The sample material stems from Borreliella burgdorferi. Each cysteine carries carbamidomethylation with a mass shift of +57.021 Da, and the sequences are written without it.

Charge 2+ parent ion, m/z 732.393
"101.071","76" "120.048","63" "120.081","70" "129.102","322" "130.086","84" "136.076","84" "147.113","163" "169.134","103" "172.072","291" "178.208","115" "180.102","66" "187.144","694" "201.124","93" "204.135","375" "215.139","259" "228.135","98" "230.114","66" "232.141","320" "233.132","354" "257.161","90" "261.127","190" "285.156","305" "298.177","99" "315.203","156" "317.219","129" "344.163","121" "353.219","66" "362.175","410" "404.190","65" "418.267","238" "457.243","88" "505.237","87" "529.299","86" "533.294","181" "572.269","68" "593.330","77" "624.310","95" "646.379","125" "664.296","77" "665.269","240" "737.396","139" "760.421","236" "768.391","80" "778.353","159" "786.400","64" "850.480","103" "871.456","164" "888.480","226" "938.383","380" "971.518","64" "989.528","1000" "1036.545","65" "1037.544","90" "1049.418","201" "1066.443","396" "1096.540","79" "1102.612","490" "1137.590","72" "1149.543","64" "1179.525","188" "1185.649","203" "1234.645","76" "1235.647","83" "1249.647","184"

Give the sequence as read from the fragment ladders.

The precursor at m/z 732.393 with charge 2+ has a neutral mass of 1462.771 Da.

Stepping through the y ions from the C-terminus, beginning from water plus a proton (19.018):
y1 147.113: +128.095 = K
y2 204.135: +57.022 = G
y3 317.219: +113.084 = L/I
y4 418.267: +101.048 = T
y5 533.294: +115.027 = D
y6 646.379: +113.085 = L/I
y7 760.421: +114.042 = N
y8 888.480: +128.059 = Q
y9 989.528: +101.048 = T
y10 1102.612: +113.084 = L/I
y11 1249.647: +147.035 = M(+15.99)
Last y -> MH+ (whole peptide): 214.13 = a mass that would fit L/I + T

b ladder from the N-terminus, baseline proton = 1.007:
b2 215.139: +214.132 = a mass that would fit L/I + T
b3 362.175: +147.036 = M(+15.99)

So far the sequence reads [214.132 Da]M[Oxidation]LTQNLDTLGK, with masses in place of the unread parts. L stands for leucine or isoleucine, which have the same mass.

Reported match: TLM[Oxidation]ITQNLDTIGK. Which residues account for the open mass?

TL weighs 214.132, for the gap of 214.132.
Peptide mass: 1462.770 Da (calculated).

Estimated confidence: 0.99
Ions assigned: 101.071 Q immonium, 129.102 y1-H2O, 130.086 y1-NH3, 147.113 y1, 187.144 a2, 204.135 y2, 215.139 b2, 228.135 NL internal, 230.114 TQ internal, 233.132 LM[Oxidation]-CO internal, 261.127 LM[Oxidation] internal, 298.177 b3-CH4SO, 317.219 y3, 344.163 b3-H2O, 362.175 b3, 418.267 y4, 457.243 ITQN internal, 533.294 y5, 646.379 y6, 760.421 y7, 871.456 y8-NH3, 888.480 y8, 971.518 y9-H2O, 989.528 y9, 1102.612 y10, 1185.649 y11-CH4SO, 1249.647 y11